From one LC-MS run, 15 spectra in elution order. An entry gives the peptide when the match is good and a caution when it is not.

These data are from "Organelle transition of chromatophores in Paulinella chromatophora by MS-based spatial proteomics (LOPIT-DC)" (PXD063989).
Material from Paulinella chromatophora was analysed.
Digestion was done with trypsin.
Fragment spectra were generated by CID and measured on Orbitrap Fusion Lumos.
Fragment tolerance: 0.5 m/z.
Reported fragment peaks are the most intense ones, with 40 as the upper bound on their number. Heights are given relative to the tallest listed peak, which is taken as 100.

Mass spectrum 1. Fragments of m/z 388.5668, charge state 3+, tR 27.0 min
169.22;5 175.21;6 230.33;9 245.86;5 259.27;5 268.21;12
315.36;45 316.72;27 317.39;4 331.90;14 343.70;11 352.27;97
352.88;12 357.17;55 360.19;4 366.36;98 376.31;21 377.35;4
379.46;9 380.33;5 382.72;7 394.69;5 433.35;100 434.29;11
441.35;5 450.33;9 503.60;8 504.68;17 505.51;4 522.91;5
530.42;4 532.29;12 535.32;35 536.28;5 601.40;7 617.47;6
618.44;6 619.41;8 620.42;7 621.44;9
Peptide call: (+229.16)-M(+15.99)TGPVGK(+229.16) - 98%
Peak identities: 268.21 is b3++; 315.36 is y4++; 316.72 is b4++; 343.70 is y5++; 357.17 is b5-H2O++; 366.36 is b5++; 376.31 is y1; 433.35 is y2; 434.29 is y2 M+1; 450.33 is a2; 532.29 is y3; 535.32 is b3; 536.28 is b3 M+1

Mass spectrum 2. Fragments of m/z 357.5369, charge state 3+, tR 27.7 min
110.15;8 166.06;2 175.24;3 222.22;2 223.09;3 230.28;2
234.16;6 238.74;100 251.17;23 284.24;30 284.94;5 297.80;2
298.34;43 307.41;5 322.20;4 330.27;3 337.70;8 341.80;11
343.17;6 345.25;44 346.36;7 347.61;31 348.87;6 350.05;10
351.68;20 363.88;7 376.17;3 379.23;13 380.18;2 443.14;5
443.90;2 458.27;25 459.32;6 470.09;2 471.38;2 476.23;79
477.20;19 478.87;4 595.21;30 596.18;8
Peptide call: (+229.16)-DLHPGFR - 95%
Peak identities: 110.15 is imm(H); 175.24 is y1; 238.74 is y4++; 298.34 is b3++; 322.20 is y2; 345.25 is b1; 351.68 is parent-H2O+++; 363.88 is y6++; 379.23 is y3; 380.18 is y3 M+1; 458.27 is b2; 459.32 is b2 M+1; 476.23 is y4; 477.20 is y4 M+1; 595.21 is b3; 596.18 is b3 M+1

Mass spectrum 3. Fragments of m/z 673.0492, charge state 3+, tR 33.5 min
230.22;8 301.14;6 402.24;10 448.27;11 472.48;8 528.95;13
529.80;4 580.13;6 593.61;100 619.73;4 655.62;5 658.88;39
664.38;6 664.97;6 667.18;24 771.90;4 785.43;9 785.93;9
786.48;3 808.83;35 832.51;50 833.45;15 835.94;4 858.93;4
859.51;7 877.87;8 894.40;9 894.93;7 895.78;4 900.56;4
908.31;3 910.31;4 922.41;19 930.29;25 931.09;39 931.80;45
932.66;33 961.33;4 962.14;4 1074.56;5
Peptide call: no peptide assigned

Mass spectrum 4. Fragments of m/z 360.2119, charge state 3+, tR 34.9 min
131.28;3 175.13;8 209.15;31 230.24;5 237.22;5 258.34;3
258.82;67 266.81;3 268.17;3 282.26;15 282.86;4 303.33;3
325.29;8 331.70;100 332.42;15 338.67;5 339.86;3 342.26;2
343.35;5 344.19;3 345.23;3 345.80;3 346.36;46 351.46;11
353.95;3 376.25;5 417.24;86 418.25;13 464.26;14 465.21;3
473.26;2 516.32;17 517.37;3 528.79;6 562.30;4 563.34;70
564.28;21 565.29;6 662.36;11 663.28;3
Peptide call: (+229.16)-SFVVGGQR - 90%
Peak identities: 175.13 is y1; 209.15 is y4++; 258.82 is y5++; 282.26 is b3++; 331.70 is b4++; 351.46 is b5-H2O++; 417.24 is y4; 418.25 is y4 M+1; 464.26 is b2; 465.21 is b2 M+1; 516.32 is y5; 517.37 is y5 M+1; 563.34 is b3; 564.28 is b3 M+1; 662.36 is b4; 663.28 is b4 M+1

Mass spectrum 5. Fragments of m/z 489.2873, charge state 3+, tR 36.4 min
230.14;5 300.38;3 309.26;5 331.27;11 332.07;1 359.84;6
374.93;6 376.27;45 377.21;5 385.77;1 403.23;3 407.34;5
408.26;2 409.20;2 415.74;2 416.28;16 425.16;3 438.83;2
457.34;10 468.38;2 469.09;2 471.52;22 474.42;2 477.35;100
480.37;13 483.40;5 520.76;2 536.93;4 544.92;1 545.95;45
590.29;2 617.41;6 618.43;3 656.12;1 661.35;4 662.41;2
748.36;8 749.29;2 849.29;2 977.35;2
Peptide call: (+229.16)-VM(+15.99)NASTQLK(+229.16) - 95%
Peak identities: 309.26 is y3++; 331.27 is b4++; 359.84 is y4++; 374.93 is b5++; 376.27 is y1; 377.21 is y1 M+1; 403.23 is y5++; 416.28 is b6-H2O++; 425.16 is b6++; 471.52 is y2-H2O; 480.37 is b7-H2O++; 483.40 is parent-H2O+++; 536.93 is b8-H2O++; 545.95 is b8++; 617.41 is y3; 618.43 is y3 M+1; 661.35 is b4; 662.41 is b4 M+1; 748.36 is b5; 749.29 is b5 M+1; 977.35 is b7

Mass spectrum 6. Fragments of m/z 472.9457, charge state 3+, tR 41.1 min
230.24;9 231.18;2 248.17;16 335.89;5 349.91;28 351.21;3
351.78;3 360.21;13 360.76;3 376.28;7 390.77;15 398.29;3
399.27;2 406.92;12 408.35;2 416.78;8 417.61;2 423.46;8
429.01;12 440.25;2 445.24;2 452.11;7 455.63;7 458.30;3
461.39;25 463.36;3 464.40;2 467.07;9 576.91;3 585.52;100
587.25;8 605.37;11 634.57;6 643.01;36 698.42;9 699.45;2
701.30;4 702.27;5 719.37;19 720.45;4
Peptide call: (+229.16)-LAGNINK(+229.16)DN - 90%
Peak identities: 248.17 is y2; 349.91 is b5++; 360.21 is y4++; 406.92 is b6++; 416.78 is y5++; 467.07 is parent-H2O+++; 585.52 is b7++; 605.37 is y3; 643.01 is b8++; 698.42 is b5; 699.45 is b5 M+1; 719.37 is y4; 720.45 is y4 M+1

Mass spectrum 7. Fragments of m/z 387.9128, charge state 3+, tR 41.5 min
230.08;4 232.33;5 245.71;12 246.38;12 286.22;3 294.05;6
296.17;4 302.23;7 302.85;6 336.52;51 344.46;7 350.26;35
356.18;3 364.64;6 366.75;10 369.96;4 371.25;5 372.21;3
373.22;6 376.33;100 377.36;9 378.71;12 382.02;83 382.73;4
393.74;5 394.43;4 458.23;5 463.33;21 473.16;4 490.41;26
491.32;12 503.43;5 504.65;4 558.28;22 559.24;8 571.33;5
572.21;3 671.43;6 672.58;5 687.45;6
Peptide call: (+229.16)-M(+15.99)ITLVIAR - 45%
Peak identities: 245.71 is b2++; 246.38 is y2; 336.52 is y6++; 382.02 is parent-H2O+++; 490.41 is b2

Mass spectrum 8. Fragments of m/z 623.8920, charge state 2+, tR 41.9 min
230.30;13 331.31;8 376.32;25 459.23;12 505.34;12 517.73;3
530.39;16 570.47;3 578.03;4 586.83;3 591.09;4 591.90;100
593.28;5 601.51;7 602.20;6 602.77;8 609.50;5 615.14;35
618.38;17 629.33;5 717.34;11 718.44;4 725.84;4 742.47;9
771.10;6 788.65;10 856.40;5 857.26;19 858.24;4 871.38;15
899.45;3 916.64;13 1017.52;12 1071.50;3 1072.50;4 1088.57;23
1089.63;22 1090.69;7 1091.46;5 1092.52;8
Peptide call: (+229.16)-GATAVIEK(+229.16) - 90%
Peak identities: 376.32 is y1; 459.23 is b3; 505.34 is y2; 530.39 is b4; 615.14 is parent-H2O++; 618.38 is y3; 629.33 is b5; 717.34 is y4; 718.44 is y4 M+1; 742.47 is b6; 788.65 is y5; 871.38 is b7

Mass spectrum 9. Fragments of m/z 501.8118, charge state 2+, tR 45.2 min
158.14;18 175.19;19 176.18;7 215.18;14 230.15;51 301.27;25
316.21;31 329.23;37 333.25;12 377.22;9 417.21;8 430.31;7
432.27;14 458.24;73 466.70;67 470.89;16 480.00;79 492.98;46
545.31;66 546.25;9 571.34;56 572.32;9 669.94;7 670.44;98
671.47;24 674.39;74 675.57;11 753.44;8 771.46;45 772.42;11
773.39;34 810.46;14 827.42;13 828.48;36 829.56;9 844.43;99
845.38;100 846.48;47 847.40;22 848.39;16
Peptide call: (+229.16)-VELVTGR - 98%
Peak identities: 158.14 is y1-NH3; 175.19 is y1; 215.18 is y2-NH3; 301.27 is a1; 329.23 is b1; 333.25 is y3; 430.31 is a2; 432.27 is y4; 458.24 is b2; 492.98 is parent-H2O++; 545.31 is y5; 546.25 is y5 M+1; 571.34 is b3; 572.32 is b3 M+1; 670.44 is b4; 671.47 is b4 M+1; 674.39 is y6; 675.57 is y6 M+1; 753.44 is b5-H2O; 771.46 is b5; 772.42 is b5 M+1; 810.46 is b6-H2O; 828.48 is b6; 829.56 is b6 M+1

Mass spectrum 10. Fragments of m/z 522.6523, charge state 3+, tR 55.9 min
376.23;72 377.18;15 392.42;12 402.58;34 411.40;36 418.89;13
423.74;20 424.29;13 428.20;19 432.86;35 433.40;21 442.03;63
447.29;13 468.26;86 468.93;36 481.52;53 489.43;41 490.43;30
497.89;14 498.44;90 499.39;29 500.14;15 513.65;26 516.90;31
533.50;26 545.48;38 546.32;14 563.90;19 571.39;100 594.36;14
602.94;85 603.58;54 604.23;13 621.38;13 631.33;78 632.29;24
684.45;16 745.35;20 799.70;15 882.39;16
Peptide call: (+229.16)-IIDIHNPSAK(+229.16) - 90%
Peak identities: 376.23 is y1; 377.18 is y1 M+1; 411.40 is b5++; 442.03 is y6++; 447.29 is y2; 468.26 is b6++; 498.44 is y7++; 571.39 is b3; 631.33 is y4; 632.29 is y4 M+1; 684.45 is b4; 745.35 is y5; 882.39 is y6

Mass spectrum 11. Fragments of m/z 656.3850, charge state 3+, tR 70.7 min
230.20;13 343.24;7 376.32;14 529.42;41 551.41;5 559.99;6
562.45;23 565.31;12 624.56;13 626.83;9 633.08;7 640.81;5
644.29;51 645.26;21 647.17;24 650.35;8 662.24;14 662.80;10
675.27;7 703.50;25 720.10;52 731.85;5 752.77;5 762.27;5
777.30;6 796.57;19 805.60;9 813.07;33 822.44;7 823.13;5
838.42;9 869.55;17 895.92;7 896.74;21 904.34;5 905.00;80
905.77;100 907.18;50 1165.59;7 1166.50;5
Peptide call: (+229.16)-LADDAGK(+229.16)YLGEK(+229.16) - 99%
Peak identities: 343.24 is b1; 376.32 is y1; 529.42 is b3; 562.45 is y3; 565.31 is b7++; 626.83 is y7++; 644.29 is b4; 645.26 is b4 M+1; 647.17 is b8++; 650.35 is parent-H2O+++; 662.24 is y8++; 675.27 is y4; 703.50 is b9++; 720.10 is y9++; 731.85 is b10++; 777.30 is y10++; 796.57 is b11++; 813.07 is y11++; 838.42 is y5

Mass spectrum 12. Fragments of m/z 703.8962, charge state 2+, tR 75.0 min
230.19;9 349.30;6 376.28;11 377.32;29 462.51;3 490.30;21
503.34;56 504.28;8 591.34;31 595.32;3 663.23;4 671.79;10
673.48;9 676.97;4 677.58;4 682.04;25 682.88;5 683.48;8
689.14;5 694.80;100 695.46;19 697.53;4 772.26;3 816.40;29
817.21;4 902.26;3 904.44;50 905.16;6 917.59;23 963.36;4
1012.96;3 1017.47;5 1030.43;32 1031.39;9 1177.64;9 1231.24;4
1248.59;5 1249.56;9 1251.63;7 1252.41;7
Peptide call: (+229.16)-FITPTDLQSR - 85%
Peak identities: 349.30 is a1; 377.32 is b1; 462.51 is a2; 490.30 is b2; 503.34 is y4; 504.28 is y4 M+1; 591.34 is b3; 694.80 is parent-H2O++; 816.40 is y7; 817.21 is y7 M+1; 904.44 is b6; 917.59 is y8; 1017.47 is b7; 1030.43 is y9; 1031.39 is y9 M+1

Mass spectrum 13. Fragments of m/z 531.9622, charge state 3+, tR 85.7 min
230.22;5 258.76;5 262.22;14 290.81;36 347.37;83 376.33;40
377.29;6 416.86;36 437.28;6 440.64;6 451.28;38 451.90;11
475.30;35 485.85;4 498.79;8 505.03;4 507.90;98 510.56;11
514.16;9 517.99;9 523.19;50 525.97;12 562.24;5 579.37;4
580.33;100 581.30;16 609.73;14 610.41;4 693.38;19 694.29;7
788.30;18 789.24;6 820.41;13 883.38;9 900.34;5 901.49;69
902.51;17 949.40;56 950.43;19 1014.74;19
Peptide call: (+229.16)-GWEEGILGM(+15.99)K(+229.16) - 95%
Peak identities: 262.22 is y2++; 290.81 is y3++; 347.37 is y4++; 376.33 is y1; 377.29 is y1 M+1; 451.28 is b6++; 498.79 is b7-H2O++; 507.90 is b7++; 523.19 is y2; 525.97 is parent-H2O+++; 562.24 is y3-H2O; 580.33 is y3; 581.30 is y3 M+1; 609.73 is b9++; 693.38 is y4; 694.29 is y4 M+1; 788.30 is b5; 789.24 is b5 M+1; 883.38 is b6-H2O; 901.49 is b6; 902.51 is b6 M+1; 1014.74 is b7

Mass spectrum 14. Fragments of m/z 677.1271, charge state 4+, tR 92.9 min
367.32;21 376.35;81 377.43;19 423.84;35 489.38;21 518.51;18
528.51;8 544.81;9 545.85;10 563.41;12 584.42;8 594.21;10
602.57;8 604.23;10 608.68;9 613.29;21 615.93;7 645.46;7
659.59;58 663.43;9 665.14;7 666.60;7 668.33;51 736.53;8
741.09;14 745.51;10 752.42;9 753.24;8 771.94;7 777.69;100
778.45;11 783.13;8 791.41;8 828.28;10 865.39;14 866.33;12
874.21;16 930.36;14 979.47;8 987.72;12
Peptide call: (+229.16)-EFSTETEATYTQELLK(+229.16)K(+229.16) - 99%
Peak identities: 367.32 is y2++; 376.35 is y1; 377.43 is y1 M+1; 423.84 is y3++; 613.29 is b9++; 659.59 is y7++; 736.53 is b11-H2O++; 741.09 is y8++; 745.51 is b11++; 791.41 is y9++; 874.21 is b13++; 930.36 is b14++

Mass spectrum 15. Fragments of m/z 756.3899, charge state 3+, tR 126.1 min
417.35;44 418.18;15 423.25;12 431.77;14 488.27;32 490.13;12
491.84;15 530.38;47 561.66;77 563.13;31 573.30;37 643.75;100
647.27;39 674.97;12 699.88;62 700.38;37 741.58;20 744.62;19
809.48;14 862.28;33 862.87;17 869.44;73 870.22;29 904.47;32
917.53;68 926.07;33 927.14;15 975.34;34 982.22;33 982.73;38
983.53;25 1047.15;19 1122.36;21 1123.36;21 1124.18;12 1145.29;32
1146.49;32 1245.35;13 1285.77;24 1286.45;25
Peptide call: no peptide assigned